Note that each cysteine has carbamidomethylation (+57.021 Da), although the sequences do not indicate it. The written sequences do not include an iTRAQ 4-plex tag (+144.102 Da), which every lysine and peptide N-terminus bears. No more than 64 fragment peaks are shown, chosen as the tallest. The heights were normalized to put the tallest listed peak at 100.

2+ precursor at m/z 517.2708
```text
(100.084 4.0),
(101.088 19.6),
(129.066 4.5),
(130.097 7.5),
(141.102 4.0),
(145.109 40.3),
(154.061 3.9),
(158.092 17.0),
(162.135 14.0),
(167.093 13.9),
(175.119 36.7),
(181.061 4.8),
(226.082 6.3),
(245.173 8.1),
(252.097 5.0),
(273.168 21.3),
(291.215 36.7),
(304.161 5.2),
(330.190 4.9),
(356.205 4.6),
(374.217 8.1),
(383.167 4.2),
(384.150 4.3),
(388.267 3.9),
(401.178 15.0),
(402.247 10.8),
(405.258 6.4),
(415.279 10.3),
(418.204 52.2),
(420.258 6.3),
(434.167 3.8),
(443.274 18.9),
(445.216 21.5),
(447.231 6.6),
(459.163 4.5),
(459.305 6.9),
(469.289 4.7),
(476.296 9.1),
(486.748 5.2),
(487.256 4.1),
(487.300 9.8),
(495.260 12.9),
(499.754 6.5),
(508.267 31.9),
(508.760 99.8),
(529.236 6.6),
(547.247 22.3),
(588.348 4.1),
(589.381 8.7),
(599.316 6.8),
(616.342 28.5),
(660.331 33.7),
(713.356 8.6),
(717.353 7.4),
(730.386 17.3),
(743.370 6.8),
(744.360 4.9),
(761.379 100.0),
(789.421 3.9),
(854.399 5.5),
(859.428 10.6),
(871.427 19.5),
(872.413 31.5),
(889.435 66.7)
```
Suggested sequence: QTLENER
Certainty: 99%
PTMs: only the fixed ones
Calculated mass: 1032.5322 Da
Precursor mass error: -5.0 ppm
Explained intensity: 60%
Protein: Myosin-9 (MYH9, P35579)
Position in protein: 1220-1226
Protein's organism: Homo sapiens
Order taken from the database: none
Peaks accounted for: y6 (761.379), precursor-17(2+) (508.760), y3 (418.204), whole tag (145.109), y1 (175.119), y5 (660.331), precursor-18(2+) (508.267), b4 (616.342), y4 (547.247), b1 (273.168), b5 (730.386), y1-17 (158.092), y3-17 (401.178), b6 (859.428), b3 (487.300), b5-17 (713.356), a1 (245.173), b2 (374.217), a3 (459.305), b4-17 (599.316), y6-18 (743.370), y4-18 (529.236), y2 (304.161), y6-17 (744.360), b3-18 (469.289), b2-18 (356.205), a4 (588.348)

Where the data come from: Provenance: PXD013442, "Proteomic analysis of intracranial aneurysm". Species: Homo sapiens. Experimental condition: material: brain vessel tissue; groups in itraq mix: control and three intracranial aneurysm subgroups (pooled). Proteolytic enzyme: trypsin. Tandem mass spectra were obtained on LTQ Orbitrap by means of HCD fragmentation.